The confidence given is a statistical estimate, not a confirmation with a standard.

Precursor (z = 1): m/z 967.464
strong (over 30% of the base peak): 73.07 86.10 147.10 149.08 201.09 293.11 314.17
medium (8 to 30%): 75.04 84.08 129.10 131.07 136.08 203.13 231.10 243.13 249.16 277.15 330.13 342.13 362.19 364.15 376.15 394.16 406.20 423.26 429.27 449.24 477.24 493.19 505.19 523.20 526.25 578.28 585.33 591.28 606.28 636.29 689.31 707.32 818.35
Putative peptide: AEIYETEL (prob. 0.99)
Intensity explained: 45%
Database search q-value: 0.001
Measured neutral mass: 966.457 Da
Interpreted peaks: 86.10 imm(L/I); 136.08 imm(Y); 201.09 b2; 243.13 y2-H2O; 314.17 b3; 362.19 y3; 376.15 YET-H2O internal; 394.16 YET internal; 406.20 EIY internal; 449.24 a4; 477.24 b4; 523.20 YETE internal; 578.28 a5; 606.28 b5; 636.29 y5-H2O; 689.31 b6-H2O; 707.32 b6; 818.35 b7-H2O

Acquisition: Sampled organism(s): Homo sapiens. Sample details: strain: HMy2.C1R transfected with HLA-B*40:02; material: B lymphoblastoid cells; extract: HLA class I-bound peptides (W6/32 immunoaffinity, acid elution). Undigested sample; no protease applied. The instrument was Q Exactive, and the fragmentation method was HCD.